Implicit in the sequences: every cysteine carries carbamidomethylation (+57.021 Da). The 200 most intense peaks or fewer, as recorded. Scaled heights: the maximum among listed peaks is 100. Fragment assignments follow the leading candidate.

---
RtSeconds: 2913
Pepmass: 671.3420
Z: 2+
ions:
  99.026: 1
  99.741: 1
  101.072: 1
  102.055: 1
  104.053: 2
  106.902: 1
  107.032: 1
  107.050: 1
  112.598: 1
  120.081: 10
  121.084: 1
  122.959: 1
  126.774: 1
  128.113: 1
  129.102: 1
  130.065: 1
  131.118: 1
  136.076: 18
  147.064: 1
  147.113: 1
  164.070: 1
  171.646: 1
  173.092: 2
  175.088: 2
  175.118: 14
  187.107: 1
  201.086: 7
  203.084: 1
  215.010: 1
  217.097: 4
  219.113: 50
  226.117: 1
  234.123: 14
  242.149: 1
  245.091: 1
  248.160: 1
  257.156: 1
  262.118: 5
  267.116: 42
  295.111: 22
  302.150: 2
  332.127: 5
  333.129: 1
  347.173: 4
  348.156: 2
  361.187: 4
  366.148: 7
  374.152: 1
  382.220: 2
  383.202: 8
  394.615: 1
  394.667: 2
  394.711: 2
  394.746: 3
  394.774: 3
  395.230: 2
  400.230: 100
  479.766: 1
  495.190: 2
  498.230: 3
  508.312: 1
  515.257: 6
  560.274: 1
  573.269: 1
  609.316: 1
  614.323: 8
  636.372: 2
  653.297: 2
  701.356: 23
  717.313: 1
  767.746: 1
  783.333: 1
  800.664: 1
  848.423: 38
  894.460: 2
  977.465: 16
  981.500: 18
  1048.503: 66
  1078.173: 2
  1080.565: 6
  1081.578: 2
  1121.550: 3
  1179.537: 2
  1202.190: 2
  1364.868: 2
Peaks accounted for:
| m/z | ion |
|---|---|
| 147.113 | y1 |
| 248.160 | y2 |
| 395.230 | y3 |
| 508.312 | y4 |
| 636.372 | y5 |
| 894.460 | y8 |
| 981.500 | y9 |
| 1080.565 | y10 |
| 614.323 | y11++ |
| 262.118 | b2 |
| 361.187 | b3 |
| 129.102 | y1-H2O |
| 245.091 | b2-NH3 |
| 234.123 | a2 |
| 101.072 | imm. Q |
| 120.081 | imm. F |
| 121.084 | imm. F M+1 |
First choice: NFVSGSNQLFTK (probable)
Modifications: none
Calculated monoisotopic mass: 1340.6725 Da
Explained intensity: 13%
Cleavages seen: 9 of 11
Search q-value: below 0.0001
Observed mass: 1340.669 Da
Stretches of unproven order: G5-N7
Probable second peptide in the scan: YMAEFSVDPQR [z=2] - y1 175.118, b2 295.111, b3 366.148, y3 400.230, b4 495.190, y4 515.257, y6 701.356, y7 848.423, y8 977.465, y9 1048.503, y10 1179.537

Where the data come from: Biological source: Schistosoma mansoni. Conditions of this sample: material: esophageal fragment of adult worm; time: adult, 45 days after mouse infection. Enzymatic digestion was performed using trypsin. Spectra from Q Exactive HF.